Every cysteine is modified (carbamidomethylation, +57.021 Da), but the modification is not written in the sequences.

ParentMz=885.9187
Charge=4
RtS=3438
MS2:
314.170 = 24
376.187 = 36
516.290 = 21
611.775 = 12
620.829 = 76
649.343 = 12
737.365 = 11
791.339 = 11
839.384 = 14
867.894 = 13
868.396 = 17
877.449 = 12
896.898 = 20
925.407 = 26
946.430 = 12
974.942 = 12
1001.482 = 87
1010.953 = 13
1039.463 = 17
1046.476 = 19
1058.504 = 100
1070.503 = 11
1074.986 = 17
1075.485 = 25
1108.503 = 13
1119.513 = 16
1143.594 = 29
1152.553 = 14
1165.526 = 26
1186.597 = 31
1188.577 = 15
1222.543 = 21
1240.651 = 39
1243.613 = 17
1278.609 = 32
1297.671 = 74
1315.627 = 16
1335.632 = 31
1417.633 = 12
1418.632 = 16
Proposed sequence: not identified
Observed mass: 3539.646 Da

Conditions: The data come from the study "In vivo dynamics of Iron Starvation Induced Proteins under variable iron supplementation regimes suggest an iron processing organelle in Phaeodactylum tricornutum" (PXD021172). Sample species: Phaeodactylum tricornutum. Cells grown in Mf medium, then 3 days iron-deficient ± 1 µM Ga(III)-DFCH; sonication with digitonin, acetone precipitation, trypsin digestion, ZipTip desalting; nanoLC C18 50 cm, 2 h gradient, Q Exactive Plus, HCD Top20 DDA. Conditions of this sample: material: cells. Protein digestion was performed with trypsin. Note that the instrument was Q Exactive Plus.